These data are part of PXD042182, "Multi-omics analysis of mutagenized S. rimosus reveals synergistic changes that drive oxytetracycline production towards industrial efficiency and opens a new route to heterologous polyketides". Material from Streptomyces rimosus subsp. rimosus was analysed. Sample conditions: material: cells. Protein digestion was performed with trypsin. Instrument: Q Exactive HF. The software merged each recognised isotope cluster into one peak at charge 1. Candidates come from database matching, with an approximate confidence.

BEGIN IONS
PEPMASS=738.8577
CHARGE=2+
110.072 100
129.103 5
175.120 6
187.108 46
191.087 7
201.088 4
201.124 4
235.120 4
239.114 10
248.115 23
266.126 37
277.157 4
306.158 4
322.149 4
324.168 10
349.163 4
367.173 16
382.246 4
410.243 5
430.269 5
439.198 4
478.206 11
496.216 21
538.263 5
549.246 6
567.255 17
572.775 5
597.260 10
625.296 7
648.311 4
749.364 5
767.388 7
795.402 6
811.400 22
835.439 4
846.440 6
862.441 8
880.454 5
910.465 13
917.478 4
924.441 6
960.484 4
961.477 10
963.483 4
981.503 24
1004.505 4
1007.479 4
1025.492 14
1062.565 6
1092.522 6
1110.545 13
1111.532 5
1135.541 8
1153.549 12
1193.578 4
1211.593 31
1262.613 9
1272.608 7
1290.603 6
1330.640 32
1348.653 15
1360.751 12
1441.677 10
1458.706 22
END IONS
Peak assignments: Imm-H 110.072; y2 187.108; int(EA) 201.088; int(VT) 201.124; int(HP) 235.120; int(HT) 239.114; b3-H2O 248.115; b3 266.126; y3-H2O 306.158; y3 324.168; b4-H2O 349.163; b4 367.173; y4 439.198; b5-H2O 478.206; b5 496.216; b6-H2O 549.246; b6 567.255; y6 597.260; b7-H2O 648.311; b8-H2O 749.364; y8 811.400; b9-H2O 862.441; b9 880.454; y9 910.465; b10-H2O 963.483; b10 981.503; y11 1110.545; b12-H2O 1135.541; b12 1153.549; y12-H2O 1193.578; y12 1211.593; a13 1262.613; b13-H2O 1272.608; b13 1290.603; y13-H2O 1330.640; y13 1348.653
Sequence: GAHTEAVTLTGDHPA 99%
Error: +0.3 ppm | Share of listed intensity explained: 75% | Protein match: Phosphoribosylformylglycinamidine cyclo-ligase (purM, A0ABY3Z876) | Precursor neutral mass: 1475.701 Da